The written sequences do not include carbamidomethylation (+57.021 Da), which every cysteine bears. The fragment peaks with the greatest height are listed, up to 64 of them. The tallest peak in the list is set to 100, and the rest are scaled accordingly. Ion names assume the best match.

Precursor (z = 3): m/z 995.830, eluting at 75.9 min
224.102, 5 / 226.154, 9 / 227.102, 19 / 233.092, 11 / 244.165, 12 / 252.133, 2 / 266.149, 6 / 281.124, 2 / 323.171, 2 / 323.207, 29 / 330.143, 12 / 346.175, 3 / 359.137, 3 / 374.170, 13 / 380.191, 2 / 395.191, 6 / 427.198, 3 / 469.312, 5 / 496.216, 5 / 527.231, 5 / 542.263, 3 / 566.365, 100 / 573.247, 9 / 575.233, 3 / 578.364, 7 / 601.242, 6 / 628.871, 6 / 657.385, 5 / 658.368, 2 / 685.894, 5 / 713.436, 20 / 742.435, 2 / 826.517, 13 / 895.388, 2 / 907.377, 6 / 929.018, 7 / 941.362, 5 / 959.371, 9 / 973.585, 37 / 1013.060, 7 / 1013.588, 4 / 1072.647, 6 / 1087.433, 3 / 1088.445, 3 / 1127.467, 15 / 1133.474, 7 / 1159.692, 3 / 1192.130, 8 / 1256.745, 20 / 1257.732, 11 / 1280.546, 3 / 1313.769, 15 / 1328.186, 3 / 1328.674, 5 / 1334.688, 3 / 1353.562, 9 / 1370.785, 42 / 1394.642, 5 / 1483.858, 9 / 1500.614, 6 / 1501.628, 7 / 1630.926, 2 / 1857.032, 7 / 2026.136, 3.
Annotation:
244.165 y2 +PK
469.312 y4 +PK
566.365 y5 +P
713.436 y6 +F
826.517 y7 +L
973.585 y8 +F
1072.647 y9 +V
1159.692 y10 +S
1256.745 y11 +P
628.871 y11(2+)
1313.769 y12 +G
657.385 y12(2+)
1370.785 y13 +G
685.894 y13(2+)
1483.858 y14 +L
742.435 y14(2+)
1630.926 y15 +F
1857.032 y17 +PE
929.018 y17(2+)
1013.060 y19(2+) +PA
226.154 y2-H2O
227.102 internal PE
252.133 internal GPP
266.149 internal PAP
323.207 internal PPK
374.170 internal PEF
395.191 internal PAPE
542.263 internal PAPEF
Proposed sequence: [+42.0106]-YGPPCPSCPAPEFLGGPSVFLFPPKPK
Conf.: near certain, 99%
PTMs: acetylation on the N-terminus
Chemical formula: C142H205N31O36S2
Explained intensity: 68%
Bonds covered: 15 of 26
Organism: Homo sapiens
Neutral mass: 2984.468 Da

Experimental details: Sample species: Homo sapiens. Serum IgG affinity-purified on desmoglein (Dsg1/Dsg3); bound and unbound fractions, heavy chains analysed, digested and run by LC-MS/MS on a Q Exactive Plus. The protein sample was treated with trypsin for digestion. Acquired with HCD fragmentation.